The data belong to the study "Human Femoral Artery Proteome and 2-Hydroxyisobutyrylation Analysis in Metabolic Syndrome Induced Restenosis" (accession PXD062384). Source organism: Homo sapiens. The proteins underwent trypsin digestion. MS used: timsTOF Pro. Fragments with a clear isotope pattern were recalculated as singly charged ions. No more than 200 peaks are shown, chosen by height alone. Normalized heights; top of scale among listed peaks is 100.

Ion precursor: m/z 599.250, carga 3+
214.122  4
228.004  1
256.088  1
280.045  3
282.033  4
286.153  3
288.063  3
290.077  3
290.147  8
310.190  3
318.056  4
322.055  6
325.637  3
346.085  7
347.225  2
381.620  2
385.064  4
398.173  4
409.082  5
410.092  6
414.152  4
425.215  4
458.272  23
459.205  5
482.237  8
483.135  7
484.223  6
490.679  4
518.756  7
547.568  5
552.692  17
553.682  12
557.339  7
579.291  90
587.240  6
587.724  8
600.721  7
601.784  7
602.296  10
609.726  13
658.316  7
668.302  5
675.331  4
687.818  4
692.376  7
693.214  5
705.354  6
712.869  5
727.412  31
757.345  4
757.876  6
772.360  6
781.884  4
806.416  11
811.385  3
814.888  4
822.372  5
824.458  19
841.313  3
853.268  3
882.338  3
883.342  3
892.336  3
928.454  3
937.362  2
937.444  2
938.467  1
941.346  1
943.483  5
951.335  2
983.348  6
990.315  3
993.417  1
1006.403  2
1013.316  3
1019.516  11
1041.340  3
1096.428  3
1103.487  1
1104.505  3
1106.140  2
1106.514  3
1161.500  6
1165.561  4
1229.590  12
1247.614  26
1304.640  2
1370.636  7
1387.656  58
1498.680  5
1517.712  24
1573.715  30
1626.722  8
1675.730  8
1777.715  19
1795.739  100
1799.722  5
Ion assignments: 425.22 is y3 +SYR | 482.24 is y4 +G | 579.29 is y5 +P | 290.15 is y5^2 | 692.38 is y6 +L | 806.42 is y7 +N | 943.48 is y8 +H | 1103.49 is y9 +C[Carbamidomethyl] | 601.78 is y10^2 +V | 1387.66 is y12 +GQ | 1573.72 is y14 +GE | 280.05 is b2 +C[Cysteinyl]G | 409.08 is b3 +E | 853.27 is b7 | 990.32 is b8 +H | 552.69 is b9^2 +N | 1370.64 is y12-NH3 | 1498.68 is y13-H2O | 1795.74 is precursor
Proposed peptide: C[Cysteinyl]GEGQVC[Carbamidomethyl]HNLPGSYR, 85%
PTMs: cysteinylation on C1 and carbamidomethylation on C7
Share of listed intensity explained: 44%
Bonds covered: 11 of 14
Source protein: Fibulin-2 (FBLN2, P98095)
Species: Homo sapiens
Measured neutral mass: 1794.728 Da
Order not fixed by the main ion series: G4-Q5, S13-R15